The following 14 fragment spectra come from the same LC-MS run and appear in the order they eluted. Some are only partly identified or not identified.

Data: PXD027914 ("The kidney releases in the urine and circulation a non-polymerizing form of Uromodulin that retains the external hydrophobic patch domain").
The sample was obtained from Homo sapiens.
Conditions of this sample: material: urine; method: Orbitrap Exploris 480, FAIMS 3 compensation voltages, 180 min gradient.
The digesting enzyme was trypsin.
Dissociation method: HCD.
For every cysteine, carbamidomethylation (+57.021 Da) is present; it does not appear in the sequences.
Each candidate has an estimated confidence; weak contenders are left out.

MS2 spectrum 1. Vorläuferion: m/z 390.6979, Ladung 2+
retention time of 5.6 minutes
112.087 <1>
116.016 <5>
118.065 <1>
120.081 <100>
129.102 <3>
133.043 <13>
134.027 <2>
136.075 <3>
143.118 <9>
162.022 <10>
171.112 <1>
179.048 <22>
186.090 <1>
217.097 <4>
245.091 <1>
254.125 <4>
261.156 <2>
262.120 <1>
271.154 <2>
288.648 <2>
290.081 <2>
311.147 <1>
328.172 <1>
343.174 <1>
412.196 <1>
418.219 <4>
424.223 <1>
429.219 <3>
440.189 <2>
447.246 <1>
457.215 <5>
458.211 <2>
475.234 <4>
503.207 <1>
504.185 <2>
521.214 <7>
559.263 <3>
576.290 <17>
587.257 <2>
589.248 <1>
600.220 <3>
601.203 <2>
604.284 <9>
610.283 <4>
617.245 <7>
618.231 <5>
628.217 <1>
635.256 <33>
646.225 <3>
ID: unidentified

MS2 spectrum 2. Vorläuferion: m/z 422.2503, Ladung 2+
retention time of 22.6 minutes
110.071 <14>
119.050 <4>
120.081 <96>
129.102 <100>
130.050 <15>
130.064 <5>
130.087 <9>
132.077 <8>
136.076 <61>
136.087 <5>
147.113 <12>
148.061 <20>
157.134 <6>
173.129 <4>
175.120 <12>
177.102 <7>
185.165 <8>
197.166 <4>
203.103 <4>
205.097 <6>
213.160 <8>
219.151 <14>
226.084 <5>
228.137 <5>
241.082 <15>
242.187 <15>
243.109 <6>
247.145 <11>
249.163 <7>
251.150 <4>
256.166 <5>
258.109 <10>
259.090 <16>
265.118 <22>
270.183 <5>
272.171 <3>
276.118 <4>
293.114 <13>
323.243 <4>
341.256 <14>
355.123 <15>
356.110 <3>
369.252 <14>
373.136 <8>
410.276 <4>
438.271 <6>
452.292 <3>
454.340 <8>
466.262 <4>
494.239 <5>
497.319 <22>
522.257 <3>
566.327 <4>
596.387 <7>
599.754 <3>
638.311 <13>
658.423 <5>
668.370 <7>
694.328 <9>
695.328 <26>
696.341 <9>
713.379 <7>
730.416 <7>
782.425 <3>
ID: IKVLNQE
ID confidence: confident, 99%
Explained peaks: {"148.06": "y1", "276.12": "y2", "730.42": "y6", "242.19": "b2", "341.26": "b3", "454.34": "b4", "130.05": "y1-18", "258.11": "y2-18", "259.09": "y2-17", "373.14": "y3-17", "713.38": "y6-17", "323.24": "b3-18"}

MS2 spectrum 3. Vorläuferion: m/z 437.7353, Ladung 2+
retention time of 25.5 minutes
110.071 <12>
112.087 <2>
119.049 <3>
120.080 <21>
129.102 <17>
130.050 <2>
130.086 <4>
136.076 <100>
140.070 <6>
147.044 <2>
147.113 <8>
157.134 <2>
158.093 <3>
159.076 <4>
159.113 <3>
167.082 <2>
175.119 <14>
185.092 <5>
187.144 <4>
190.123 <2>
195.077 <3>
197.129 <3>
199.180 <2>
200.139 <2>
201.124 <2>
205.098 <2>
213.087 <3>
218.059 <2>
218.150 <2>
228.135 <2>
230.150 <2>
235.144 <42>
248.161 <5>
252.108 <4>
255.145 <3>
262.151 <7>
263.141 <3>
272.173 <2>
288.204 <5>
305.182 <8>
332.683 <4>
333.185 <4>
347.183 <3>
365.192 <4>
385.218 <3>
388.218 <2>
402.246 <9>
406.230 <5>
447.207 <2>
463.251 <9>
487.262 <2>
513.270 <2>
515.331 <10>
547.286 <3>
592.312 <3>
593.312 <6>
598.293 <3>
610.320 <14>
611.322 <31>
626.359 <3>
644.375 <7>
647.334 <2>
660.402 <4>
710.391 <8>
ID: ETELNLR
ID confidence: fairly confident, 90%
Explained peaks: {"175.12": "y1", "288.20": "y2", "402.25": "y3", "515.33": "y4", "644.38": "y5", "158.09": "y1-17", "385.22": "y3-17", "626.36": "y5-18", "213.09": "b2-18", "112.09": "imm(R-17)"}

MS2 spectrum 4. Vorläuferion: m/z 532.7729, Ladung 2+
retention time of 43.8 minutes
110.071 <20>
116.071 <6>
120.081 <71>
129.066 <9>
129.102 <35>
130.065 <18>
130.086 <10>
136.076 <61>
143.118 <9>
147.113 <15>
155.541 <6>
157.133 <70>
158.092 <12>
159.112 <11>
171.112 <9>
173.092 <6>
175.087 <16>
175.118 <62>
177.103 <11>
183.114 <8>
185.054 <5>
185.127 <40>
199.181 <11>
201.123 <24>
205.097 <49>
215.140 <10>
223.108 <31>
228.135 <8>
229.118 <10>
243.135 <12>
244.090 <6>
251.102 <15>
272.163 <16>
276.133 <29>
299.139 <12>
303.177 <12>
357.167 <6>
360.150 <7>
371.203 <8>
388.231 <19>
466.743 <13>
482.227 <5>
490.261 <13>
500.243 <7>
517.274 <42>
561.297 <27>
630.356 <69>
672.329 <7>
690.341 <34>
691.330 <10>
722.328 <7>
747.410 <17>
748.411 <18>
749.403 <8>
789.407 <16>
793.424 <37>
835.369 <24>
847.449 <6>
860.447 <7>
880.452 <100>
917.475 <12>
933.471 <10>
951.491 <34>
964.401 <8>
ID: FGAVEAISDR
ID confidence: confident, 99%
Explained peaks: {"175.12": "y1", "490.26": "y4", "561.30": "y5", "690.34": "y6", "789.41": "y7", "860.45": "y8", "917.48": "y9", "205.10": "b2", "276.13": "b3", "158.09": "y1-17", "360.15": "y3-17", "672.33": "y6-18", "177.10": "a2", "228.14": "internal-GAV", "120.08": "imm(F)"}

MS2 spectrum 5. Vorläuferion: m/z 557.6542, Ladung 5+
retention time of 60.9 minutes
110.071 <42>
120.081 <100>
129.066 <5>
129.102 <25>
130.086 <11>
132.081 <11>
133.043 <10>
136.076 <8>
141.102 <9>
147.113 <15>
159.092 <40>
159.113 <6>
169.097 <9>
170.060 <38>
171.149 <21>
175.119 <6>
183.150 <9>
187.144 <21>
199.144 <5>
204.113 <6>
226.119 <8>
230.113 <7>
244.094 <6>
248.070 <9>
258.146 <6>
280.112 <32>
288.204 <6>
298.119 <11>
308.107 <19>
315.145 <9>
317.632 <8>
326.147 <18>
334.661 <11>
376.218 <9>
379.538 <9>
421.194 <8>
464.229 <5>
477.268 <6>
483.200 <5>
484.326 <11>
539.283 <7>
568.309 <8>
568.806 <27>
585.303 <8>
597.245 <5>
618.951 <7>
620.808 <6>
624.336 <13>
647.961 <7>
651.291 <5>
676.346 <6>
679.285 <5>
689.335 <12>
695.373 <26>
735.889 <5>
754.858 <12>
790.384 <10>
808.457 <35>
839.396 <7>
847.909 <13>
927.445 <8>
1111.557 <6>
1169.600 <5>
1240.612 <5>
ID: WQQGN[Ammonia-loss]VFSCSVMHEALHNHYTQK
ID confidence: tentative, 55%
Competing matches: WQQ[Ammonia-loss]GNVFSCSVMHEALHNHYTQK (doubtful, 20%)
Positional isomers that this scan does not fully resolve.
Explained peaks for the leading candidate: {"147.11": "y1", "376.22": "y3", "539.28": "y4", "676.35": "y5", "226.12": "y5(3+)", "790.38": "y6", "927.45": "y7", "464.23": "y7(2+)", "1111.56": "y9", "1240.61": "y10", "620.81": "y10(2+)", "689.34": "y11(2+)", "754.86": "y12(2+)", "847.91": "y14(2+)", "618.95": "y15(3+)", "647.96": "y16(3+)", "315.15": "b2", "597.25": "b5", "129.10": "y1-18", "130.09": "y1-17", "258.15": "y2-17", "839.40": "y14-17(2+)", "298.12": "b2-17", "483.20": "b4-17", "679.29": "b6-17", "230.11": "internal-TQ", "248.07": "internal-SC", "110.07": "imm(H)", "120.08": "imm(F)", "133.04": "imm(C(cam))", "136.08": "imm(Y)", "159.09": "imm(W)"}

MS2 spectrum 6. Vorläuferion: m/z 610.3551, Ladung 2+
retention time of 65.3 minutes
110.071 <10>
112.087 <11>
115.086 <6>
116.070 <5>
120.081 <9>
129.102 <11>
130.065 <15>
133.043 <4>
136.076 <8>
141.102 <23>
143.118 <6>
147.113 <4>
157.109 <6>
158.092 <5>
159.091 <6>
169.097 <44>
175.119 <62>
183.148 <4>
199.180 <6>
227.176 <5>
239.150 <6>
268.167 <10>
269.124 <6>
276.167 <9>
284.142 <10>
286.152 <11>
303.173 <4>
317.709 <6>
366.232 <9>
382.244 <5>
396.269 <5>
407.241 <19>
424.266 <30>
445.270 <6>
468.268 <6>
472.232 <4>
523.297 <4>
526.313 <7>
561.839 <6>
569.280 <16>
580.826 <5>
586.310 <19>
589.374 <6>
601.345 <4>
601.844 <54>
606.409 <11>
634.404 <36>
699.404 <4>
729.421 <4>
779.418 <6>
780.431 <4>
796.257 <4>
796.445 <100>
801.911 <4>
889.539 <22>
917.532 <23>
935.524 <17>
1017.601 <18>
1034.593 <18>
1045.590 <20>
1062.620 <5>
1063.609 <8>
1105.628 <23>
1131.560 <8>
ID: PAVRPLPWQR
ID confidence: confident, 99%
Explained peaks: {"175.12": "y1", "303.17": "y2", "586.31": "y4", "699.40": "y5", "796.45": "y6", "526.31": "y8(2+)", "561.84": "y9(2+)", "169.10": "b2", "268.17": "b3", "424.27": "b4", "634.40": "b6", "317.71": "b6(2+)", "366.23": "b7(2+)", "917.53": "b8", "1045.59": "b9", "523.30": "b9(2+)", "157.11": "y1-18", "158.09": "y1-17", "286.15": "y2-17", "472.23": "y3-17", "569.28": "y4-17", "779.42": "y6-17", "935.52": "y7-17", "468.27": "y7-17(2+)", "1034.59": "y8-17", "1105.63": "y9-17", "407.24": "b4-17", "141.10": "a2", "396.27": "a4", "606.41": "a6", "889.54": "a8", "1017.60": "a9", "601.35": "parent-18(2+)", "601.84": "parent-17(2+)", "284.14": "internal-PW", "112.09": "imm(R-17)", "159.09": "imm(W)"}

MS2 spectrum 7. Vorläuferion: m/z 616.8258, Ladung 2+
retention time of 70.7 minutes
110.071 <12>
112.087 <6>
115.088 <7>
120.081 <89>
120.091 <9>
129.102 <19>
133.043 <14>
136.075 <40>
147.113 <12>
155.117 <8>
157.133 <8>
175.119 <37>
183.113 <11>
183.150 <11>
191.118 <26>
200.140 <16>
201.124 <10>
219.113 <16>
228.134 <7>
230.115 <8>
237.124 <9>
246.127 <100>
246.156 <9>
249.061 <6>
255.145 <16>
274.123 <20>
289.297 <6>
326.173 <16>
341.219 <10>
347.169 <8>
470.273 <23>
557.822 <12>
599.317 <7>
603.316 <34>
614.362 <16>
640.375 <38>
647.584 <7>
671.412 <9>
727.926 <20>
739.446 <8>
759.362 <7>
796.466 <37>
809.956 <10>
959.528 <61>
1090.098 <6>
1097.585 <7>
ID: CLYGVGLPTPR
ID confidence: confident, 99%
Explained peaks: {"175.12": "y1", "470.27": "y4", "640.38": "y6", "739.45": "y7", "796.47": "y8", "959.53": "y9", "274.12": "b2", "255.15": "y2-17", "133.04": "a1", "246.13": "a2", "112.09": "imm(R-17)", "136.08": "imm(Y)"}

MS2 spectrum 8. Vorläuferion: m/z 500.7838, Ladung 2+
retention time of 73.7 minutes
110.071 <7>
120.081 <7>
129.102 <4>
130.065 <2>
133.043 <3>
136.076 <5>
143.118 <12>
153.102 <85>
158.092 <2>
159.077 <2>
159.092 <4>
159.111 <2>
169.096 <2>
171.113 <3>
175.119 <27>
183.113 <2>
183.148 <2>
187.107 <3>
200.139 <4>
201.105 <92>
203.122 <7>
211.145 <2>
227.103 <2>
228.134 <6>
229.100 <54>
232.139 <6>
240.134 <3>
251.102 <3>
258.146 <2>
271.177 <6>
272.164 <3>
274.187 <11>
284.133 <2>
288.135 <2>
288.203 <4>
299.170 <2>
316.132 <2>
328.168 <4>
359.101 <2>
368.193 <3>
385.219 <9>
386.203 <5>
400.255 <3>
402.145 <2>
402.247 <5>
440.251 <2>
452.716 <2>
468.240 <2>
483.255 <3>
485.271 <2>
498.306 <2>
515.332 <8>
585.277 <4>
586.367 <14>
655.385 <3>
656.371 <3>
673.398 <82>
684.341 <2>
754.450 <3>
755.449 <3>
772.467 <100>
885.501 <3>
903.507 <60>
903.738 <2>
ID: PMVSALNIR
ID confidence: confident, 99%
Explained peaks: {"175.12": "y1", "288.20": "y2", "402.25": "y3", "515.33": "y4", "586.37": "y5", "673.40": "y6", "772.47": "y7", "903.51": "y8", "229.10": "b2", "328.17": "b3", "158.09": "y1-17", "271.18": "y2-17", "385.22": "y3-17", "498.31": "y4-17", "655.39": "y6-18", "656.37": "y6-17", "754.45": "y7-18", "885.50": "y8-18", "201.11": "a2", "159.08": "internal-SA", "159.11": "internal-VS-28", "169.10": "internal-VS-18", "187.11": "internal-VS", "200.14": "internal-LN-28", "228.13": "internal-LN", "240.13": "internal-VSA-18", "258.15": "internal-VSA", "299.17": "internal-ALN", "386.20": "internal-SALN"}

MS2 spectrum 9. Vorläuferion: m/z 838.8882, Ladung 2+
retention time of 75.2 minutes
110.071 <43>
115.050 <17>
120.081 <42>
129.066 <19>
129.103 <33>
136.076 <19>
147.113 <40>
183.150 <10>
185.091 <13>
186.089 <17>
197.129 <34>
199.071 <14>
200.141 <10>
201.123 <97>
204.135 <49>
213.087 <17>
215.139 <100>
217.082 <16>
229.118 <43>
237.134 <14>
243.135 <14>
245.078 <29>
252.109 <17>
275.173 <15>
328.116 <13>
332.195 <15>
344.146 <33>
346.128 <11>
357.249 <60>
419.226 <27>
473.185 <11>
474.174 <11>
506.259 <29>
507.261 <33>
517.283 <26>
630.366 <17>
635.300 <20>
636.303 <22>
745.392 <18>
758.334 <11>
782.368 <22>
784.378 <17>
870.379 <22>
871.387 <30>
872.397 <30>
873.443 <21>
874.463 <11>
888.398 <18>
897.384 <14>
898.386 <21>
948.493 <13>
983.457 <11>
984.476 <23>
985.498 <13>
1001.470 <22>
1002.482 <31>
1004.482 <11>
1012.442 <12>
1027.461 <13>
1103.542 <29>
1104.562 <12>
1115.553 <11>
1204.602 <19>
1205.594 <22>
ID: DLN[Deamidated]ETTEQDLCPLK
ID confidence: fairly confident, 90%
Explained peaks: {"147.11": "y1", "357.25": "y3", "517.28": "y4", "630.37": "y5", "745.39": "y6", "873.44": "y7", "1002.48": "y8", "1103.54": "y9", "1204.60": "y10", "229.12": "b2", "344.15": "b3", "473.19": "b4", "129.10": "y1-18", "984.48": "y8-18", "201.12": "a2"}

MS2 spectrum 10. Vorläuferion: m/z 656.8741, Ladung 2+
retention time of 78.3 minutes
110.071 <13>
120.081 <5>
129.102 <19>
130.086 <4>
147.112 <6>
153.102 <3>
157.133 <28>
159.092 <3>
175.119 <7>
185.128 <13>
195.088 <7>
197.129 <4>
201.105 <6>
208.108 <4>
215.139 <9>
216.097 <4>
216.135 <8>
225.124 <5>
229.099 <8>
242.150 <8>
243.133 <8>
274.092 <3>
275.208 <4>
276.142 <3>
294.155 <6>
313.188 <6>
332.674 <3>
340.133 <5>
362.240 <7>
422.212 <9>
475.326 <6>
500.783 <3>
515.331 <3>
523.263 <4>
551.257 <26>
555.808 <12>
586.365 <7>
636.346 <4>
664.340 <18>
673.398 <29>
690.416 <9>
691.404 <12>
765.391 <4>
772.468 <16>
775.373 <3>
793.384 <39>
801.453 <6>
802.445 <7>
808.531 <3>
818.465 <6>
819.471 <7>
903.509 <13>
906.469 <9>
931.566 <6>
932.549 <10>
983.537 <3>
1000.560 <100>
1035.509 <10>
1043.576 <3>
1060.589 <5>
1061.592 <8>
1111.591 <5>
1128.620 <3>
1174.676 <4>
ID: ALQPMVSALNIR
ID confidence: confident, 99%
Explained peaks: {"175.12": "y1", "515.33": "y4", "586.37": "y5", "673.40": "y6", "772.47": "y7", "903.51": "y8", "1000.56": "y9", "500.78": "y9(2+)", "1128.62": "y10", "185.13": "b2", "313.19": "b3", "983.54": "y9-17", "1111.59": "y10-17", "555.81": "y10-18(2+)", "157.13": "a2", "201.11": "internal-PM-28", "229.10": "internal-PM", "242.15": "internal-LQ"}

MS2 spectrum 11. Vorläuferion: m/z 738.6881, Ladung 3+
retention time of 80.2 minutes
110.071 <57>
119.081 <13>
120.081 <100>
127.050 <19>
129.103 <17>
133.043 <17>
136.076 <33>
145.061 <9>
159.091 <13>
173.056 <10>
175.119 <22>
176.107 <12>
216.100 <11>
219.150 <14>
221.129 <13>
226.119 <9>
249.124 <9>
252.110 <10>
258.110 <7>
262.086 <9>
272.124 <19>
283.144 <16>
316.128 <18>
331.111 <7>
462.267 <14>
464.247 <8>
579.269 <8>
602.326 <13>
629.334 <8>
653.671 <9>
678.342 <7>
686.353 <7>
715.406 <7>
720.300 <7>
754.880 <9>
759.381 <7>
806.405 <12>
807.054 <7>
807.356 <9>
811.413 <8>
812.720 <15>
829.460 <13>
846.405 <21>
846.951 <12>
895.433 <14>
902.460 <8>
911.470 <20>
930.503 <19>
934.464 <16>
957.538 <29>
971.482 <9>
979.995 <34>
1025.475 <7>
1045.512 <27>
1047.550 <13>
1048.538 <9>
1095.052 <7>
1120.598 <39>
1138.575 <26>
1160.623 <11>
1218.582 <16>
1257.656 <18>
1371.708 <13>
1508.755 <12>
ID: FYDNKDLECVTNLQEVAR
ID confidence: fairly confident, 90%
Explained peaks: {"175.12": "y1", "602.33": "y5", "715.41": "y6", "829.46": "y7", "930.50": "y8", "1025.48": "b8", "283.14": "a2", "120.08": "imm(F)", "133.04": "imm(C(cam))", "136.08": "imm(Y)"}

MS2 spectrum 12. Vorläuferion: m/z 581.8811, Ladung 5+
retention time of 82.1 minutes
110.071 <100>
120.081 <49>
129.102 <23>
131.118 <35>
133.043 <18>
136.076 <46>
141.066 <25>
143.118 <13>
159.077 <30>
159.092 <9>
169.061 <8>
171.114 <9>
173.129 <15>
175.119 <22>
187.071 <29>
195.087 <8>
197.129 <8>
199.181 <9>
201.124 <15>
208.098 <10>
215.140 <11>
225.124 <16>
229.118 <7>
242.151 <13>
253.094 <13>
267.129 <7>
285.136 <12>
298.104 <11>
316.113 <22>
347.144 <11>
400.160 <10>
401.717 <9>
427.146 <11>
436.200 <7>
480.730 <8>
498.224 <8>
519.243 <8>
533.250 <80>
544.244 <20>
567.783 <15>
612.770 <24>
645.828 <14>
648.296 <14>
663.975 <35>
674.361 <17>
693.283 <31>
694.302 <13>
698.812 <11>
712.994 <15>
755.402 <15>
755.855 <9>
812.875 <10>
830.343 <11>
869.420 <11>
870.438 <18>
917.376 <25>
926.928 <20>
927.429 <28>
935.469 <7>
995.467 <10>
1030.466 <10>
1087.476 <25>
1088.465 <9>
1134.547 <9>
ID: IQGEEIVFHDLN[Deamidated]LTAHGISHCPTCR
ID confidence: fairly confident, 85%
Explained peaks: {"175.12": "y1", "436.20": "y3", "533.25": "y4", "267.13": "y4(2+)", "693.28": "y5", "347.14": "y5(2+)", "830.34": "y6", "917.38": "y7", "1030.47": "y8", "1087.48": "y9", "544.24": "y9(2+)", "612.77": "y10(2+)", "648.30": "y11(2+)", "698.81": "y12(2+)", "812.88": "y14(2+)", "869.42": "y15(2+)", "926.93": "y16(2+)", "995.47": "y17(2+)", "663.98": "y17(3+)", "712.99": "y18(3+)", "242.15": "b2", "225.12": "b2-17", "143.12": "internal-GI-28", "159.08": "internal-GE-28", "169.06": "internal-GE-18", "171.11": "internal-GI", "173.13": "internal-IS-28", "187.07": "internal-GE", "195.09": "internal-HG", "197.13": "internal-LT-18", "201.12": "internal-IS", "215.14": "internal-LT", "229.12": "internal-DL", "253.09": "internal-HD", "285.14": "internal-FH", "298.10": "internal-GEE-18", "316.11": "internal-GEE", "400.16": "internal-FHD", "110.07": "imm(H)", "120.08": "imm(F)", "133.04": "imm(C(cam))", "927.43": "y16(2+) isotope"}

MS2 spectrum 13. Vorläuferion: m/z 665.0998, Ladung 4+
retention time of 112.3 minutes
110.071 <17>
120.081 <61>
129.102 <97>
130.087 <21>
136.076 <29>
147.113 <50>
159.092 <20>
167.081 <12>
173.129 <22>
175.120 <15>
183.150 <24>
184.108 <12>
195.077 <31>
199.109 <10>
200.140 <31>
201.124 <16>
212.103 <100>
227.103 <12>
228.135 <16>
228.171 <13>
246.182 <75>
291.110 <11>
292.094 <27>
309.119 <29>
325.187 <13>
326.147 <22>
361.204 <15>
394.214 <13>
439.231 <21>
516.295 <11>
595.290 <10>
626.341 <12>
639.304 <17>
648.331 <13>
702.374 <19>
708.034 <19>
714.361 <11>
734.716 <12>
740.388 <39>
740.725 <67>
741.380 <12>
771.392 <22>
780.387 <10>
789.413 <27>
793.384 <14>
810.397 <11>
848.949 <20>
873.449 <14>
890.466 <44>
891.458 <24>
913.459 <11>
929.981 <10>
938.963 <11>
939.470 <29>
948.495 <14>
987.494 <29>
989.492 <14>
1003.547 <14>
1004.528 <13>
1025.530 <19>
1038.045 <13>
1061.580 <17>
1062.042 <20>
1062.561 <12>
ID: NPNLPPETVDSLKNILTSNNIDVK with a sodium ion in place of a proton (+21.982 Da); the site is not settled
ID confidence: fairly confident, 90%
Explained peaks: {"147.11": "y1", "246.18": "y2", "361.20": "y3", "702.37": "y6", "789.41": "y7", "890.47": "y8", "1003.55": "y9", "948.50": "y17(2+)", "708.03": "y19(3+)", "740.39": "y20(3+)", "212.10": "b2", "326.15": "b3", "439.23": "b4", "714.36": "b13(2+)", "771.39": "b14(2+)", "129.10": "y1-18", "130.09": "y1-17", "228.17": "y2-18", "1004.53": "y18-17(2+)", "195.08": "b2-17", "309.12": "b3-17", "184.11": "a2", "173.13": "internal-TV-28", "199.11": "internal-PE-28", "200.14": "internal-NL-28", "201.12": "internal-TV", "227.10": "internal-PE", "228.14": "internal-NL", "325.19": "internal-PNL", "648.33": "internal-PNLPPE", "740.73": "y20(3+) isotope"}

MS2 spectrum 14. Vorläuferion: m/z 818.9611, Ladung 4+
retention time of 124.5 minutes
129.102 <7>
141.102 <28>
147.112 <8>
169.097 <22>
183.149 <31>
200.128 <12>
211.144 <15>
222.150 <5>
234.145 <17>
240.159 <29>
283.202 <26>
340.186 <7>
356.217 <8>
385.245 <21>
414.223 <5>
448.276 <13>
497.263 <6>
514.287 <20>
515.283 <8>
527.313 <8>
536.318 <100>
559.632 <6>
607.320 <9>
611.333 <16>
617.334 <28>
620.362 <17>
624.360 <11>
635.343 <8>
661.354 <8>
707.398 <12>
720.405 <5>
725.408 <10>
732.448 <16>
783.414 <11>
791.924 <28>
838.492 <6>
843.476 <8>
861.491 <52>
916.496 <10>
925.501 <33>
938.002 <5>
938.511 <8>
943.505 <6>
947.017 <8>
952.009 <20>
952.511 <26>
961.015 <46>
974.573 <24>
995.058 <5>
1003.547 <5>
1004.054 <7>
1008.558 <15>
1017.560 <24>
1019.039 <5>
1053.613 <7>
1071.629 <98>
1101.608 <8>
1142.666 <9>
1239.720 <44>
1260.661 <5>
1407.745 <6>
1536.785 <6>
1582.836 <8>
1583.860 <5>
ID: unassigned